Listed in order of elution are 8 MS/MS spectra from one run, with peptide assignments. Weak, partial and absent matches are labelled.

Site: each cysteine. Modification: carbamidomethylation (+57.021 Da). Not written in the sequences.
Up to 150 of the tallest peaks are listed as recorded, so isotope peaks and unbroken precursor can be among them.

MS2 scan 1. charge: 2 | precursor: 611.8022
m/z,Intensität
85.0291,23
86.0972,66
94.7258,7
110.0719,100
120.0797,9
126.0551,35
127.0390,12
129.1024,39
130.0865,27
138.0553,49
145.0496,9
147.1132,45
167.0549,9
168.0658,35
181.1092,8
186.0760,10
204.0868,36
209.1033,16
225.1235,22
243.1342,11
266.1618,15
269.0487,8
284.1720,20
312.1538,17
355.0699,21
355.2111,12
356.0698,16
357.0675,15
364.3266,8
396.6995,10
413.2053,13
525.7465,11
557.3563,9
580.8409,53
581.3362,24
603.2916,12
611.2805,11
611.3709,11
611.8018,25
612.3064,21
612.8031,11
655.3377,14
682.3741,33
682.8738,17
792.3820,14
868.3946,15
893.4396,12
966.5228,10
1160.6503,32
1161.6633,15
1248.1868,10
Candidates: unassigned
Observed mass: 1221.590 Da

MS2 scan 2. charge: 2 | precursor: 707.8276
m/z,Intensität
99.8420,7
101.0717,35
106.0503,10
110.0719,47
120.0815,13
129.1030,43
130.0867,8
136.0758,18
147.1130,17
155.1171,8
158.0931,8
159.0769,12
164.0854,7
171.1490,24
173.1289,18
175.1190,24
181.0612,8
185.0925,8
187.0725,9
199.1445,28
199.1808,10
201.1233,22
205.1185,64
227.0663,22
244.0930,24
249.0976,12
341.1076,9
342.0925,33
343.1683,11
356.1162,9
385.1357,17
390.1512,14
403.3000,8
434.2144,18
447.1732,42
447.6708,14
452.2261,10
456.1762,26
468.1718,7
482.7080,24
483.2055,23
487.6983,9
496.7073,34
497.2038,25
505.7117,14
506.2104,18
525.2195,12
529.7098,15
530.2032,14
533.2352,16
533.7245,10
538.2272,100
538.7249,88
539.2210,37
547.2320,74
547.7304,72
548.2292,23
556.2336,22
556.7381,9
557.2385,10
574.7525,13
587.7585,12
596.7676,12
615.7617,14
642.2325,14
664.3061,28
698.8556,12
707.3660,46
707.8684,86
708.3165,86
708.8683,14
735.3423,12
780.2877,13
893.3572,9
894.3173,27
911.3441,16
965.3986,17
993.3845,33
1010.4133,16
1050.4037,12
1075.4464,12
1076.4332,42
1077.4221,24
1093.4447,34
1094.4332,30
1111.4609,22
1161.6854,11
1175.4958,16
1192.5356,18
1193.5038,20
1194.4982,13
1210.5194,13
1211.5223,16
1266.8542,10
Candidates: {"QDDATEHNVTVVS": "85%"}
Error: +2.4 ppm
Backbone bonds with an ion: 6 of 12
Observed mass: 1413.641 Da
What each peak is: 547.2320 (b10-H2O^2), 547.7304 (b10-H2O^2 isotope), 205.1185 (y2), 110.0719 (imm(H)), 447.1732 (b8-H2O^2), 101.0717 (a1), 1093.4447 (b10-H2O), 496.7073 (b9-H2O^2), 993.3845 (b9-NH3), 342.0925 (b3-NH3), 1094.4332 (b10-NH3), 199.1445 (int(VV)), 894.3173 (b8-NH3), 456.1762 (b8^2), 171.1490 (int(VV-CO)), 244.0930 (b2), 548.2292 (b10-H2O^2 2nd isotope), 1111.4609 (b10), 556.2336 (b10^2), 227.0663 (b2-NH3), 201.1233 (int(VT)), 1193.5038 (b11-NH3), 434.2144 (y8-NH3^2), 173.1289 (int(VT-CO)), 1010.4133 (b9), 911.3441 (b8), 1211.5223 (b11 isotope), 390.1512 (b7-H2O^2), 642.2325 (b6-H2O), 447.6708 (b8-H2O^2 isotope), 505.7117 (b9^2), 1210.5194 (b11), 1194.4982 (b11-NH3 isotope), 596.7676 (b11-H2O^2), 159.0769 (int(DA-CO)), 557.2385 (b10^2 2nd isotope), 452.2261 (int(HNVT)), 106.0503 (y1), 341.1076 (b3-H2O), 556.7381 (b10^2 isotope), 187.0725 (int(DA))

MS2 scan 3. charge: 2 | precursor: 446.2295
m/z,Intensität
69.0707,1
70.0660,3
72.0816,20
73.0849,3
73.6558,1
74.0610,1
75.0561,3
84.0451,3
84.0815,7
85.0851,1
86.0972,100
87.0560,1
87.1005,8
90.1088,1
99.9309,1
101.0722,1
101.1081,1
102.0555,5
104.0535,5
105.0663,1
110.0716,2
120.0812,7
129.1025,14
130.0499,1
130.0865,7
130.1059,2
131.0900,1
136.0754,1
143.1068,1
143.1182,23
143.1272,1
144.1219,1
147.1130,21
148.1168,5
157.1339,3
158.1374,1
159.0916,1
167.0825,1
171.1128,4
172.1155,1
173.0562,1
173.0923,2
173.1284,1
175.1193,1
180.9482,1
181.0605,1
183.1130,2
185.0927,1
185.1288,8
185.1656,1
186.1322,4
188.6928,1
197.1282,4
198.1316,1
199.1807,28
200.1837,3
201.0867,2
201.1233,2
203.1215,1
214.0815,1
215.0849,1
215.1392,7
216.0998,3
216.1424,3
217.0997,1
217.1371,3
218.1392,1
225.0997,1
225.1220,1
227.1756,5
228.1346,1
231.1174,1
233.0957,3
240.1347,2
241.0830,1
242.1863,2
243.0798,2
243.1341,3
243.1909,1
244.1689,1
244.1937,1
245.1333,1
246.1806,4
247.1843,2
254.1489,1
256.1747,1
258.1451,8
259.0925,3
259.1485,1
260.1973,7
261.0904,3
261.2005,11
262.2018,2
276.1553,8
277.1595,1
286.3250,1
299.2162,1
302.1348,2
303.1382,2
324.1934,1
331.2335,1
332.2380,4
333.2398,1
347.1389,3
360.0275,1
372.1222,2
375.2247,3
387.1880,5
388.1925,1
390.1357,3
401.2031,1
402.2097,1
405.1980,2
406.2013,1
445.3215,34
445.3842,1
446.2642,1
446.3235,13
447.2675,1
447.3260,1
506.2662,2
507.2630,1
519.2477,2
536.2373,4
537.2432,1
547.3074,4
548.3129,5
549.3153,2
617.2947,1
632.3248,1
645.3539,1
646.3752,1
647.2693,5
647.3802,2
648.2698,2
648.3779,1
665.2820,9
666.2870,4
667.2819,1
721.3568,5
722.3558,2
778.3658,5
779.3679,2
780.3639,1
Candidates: {"LIEMEEK": "95%"}
Error: +2.8 ppm
Backbone bonds with an ion: 6 of 6
Observed mass: 890.444 Da
What each peak is: 86.0972 (imm(L/I)), 199.1807 (a2), 147.1130 (y1), 129.1025 (y1-H2O), 665.2820 (y5), 276.1553 (y2), 258.1451 (y2-H2O), 87.1005 (imm(L/I) isotope), 215.1392 (int(IE-CO)), 130.0865 (y1-NH3), 84.0815 (imm(K-NH3)), 387.1880 (y3-H2O), 102.0555 (imm(E)), 104.0535 (imm(M)), 227.1756 (b2), 778.3658 (y6), 647.2693 (y5-H2O), 148.1168 (y1 isotope), 536.2373 (y4), 666.2870 (y5 isotope), 233.0957 (int(EM-CO)), 84.0451 (imm(E-H2O)), 200.1837 (a2 isotope), 390.1357 (int(EME)), 243.1341 (int(IE)), 259.0925 (int(EE)), 261.0904 (int(EM)), 216.1424 (int(IE-CO) isotope), 405.1980 (y3), 243.0798 (int(EM-H2O)), 130.1059 (y1-H2O isotope), 648.2698 (y5-H2O isotope), 372.1222 (int(EME-H2O)), 779.3679 (y6 isotope), 277.1595 (y2 isotope), 131.0900 (y1-NH3 isotope), 259.1485 (y2-H2O isotope), 85.0851 (imm(K-NH3) isotope), 241.0830 (int(EE-H2O)), 225.1220 (int(IE-H2O)), 537.2432 (y4 isotope), 406.2013 (y3 isotope), 388.1925 (y3-H2O isotope), 101.1081 (imm(K))

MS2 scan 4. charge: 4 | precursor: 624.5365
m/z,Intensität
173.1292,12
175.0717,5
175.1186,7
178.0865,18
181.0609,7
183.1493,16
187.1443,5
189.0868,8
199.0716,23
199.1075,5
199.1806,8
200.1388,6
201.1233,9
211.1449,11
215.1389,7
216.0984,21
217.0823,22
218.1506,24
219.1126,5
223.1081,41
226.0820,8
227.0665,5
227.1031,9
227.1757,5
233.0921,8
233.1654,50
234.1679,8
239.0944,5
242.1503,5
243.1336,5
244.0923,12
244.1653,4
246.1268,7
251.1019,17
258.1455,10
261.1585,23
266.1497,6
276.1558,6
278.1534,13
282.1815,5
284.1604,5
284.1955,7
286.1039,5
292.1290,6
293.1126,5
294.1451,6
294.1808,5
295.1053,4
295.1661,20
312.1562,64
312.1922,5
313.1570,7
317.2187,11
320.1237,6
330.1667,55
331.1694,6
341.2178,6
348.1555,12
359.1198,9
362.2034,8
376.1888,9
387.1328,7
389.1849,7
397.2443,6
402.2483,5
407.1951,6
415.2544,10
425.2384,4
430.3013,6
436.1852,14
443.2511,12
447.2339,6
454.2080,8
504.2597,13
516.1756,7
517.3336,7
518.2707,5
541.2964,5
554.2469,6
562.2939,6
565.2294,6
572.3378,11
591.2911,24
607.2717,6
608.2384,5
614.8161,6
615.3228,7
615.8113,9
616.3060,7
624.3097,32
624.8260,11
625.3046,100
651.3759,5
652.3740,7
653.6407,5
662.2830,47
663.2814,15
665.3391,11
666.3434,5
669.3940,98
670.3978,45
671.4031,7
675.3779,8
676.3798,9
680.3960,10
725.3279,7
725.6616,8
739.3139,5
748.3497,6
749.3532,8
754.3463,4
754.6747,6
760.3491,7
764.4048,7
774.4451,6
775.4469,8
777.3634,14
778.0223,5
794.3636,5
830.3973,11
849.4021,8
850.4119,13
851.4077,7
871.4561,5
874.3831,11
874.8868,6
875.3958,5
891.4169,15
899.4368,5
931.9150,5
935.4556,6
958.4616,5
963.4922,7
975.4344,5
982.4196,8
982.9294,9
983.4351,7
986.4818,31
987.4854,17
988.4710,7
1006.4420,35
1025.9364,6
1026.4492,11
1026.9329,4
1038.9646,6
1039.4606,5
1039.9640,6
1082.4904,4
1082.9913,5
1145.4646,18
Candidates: none found
Observed mass: 2494.117 Da

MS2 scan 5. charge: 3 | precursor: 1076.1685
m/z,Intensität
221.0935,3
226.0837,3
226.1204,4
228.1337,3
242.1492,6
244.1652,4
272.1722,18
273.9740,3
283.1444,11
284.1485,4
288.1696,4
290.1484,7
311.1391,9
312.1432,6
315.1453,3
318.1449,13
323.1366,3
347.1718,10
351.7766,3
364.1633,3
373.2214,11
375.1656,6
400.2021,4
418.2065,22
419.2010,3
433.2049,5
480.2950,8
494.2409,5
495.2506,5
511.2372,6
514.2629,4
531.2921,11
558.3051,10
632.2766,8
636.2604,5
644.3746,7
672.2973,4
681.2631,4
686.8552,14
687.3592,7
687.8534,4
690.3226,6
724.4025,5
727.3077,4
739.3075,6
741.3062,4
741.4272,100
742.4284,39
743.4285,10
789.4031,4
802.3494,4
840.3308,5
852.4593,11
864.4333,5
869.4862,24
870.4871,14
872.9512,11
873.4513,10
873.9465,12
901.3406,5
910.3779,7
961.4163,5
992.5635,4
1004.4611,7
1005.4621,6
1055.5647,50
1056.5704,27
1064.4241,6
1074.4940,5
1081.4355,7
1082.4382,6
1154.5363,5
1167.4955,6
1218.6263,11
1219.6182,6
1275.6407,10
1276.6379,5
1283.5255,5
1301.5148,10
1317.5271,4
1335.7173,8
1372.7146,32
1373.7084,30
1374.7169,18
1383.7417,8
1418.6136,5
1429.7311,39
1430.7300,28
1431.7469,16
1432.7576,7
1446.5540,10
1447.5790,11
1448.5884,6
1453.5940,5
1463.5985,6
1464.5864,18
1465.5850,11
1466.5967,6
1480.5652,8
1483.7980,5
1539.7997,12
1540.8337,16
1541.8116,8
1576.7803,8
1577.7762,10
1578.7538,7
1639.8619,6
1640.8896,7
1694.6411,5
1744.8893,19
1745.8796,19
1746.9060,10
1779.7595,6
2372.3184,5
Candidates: no peptide assigned
Observed mass: 3225.484 Da

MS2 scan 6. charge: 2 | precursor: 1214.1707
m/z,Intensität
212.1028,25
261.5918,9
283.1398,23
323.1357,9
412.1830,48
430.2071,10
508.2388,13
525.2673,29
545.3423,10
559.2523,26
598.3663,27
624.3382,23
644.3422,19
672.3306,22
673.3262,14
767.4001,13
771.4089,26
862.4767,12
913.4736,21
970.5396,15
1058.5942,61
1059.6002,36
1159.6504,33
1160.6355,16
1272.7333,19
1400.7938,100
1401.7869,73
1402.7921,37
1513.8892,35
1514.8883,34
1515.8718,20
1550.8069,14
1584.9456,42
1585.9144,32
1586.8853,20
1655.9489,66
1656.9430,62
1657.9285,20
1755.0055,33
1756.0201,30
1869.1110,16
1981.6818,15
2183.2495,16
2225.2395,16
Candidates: no peptide assigned
Observed mass: 2426.327 Da

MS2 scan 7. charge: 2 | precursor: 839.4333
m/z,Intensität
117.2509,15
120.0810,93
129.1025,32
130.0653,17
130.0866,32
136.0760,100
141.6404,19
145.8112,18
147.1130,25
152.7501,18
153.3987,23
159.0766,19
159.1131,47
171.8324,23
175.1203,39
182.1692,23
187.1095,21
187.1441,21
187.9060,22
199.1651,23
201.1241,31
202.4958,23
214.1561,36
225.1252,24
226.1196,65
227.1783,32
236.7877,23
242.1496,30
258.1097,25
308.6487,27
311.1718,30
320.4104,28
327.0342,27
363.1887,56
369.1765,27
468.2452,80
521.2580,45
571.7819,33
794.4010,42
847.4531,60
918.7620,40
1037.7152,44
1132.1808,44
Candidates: none found
Observed mass: 1676.852 Da

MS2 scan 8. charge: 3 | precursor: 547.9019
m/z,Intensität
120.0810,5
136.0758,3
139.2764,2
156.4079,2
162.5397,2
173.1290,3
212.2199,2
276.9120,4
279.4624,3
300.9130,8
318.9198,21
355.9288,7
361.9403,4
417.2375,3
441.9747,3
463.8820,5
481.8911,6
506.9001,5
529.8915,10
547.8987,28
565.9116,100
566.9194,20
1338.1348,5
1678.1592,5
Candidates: no confident match
Observed mass: 1640.684 Da

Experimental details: Enzyme: trypsin. Fragmentation method: HCD.